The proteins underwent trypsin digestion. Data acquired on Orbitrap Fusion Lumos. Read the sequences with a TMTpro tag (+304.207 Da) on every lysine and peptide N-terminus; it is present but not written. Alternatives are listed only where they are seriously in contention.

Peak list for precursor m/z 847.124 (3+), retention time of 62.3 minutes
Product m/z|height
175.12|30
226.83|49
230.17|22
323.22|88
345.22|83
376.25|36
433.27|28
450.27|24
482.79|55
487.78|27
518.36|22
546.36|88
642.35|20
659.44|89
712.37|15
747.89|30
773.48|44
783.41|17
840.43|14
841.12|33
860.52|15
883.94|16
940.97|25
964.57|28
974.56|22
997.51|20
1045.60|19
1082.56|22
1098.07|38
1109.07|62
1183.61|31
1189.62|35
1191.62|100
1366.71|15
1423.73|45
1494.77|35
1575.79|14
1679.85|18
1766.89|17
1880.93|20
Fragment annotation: no assignments
Interpretation: no peptide assigned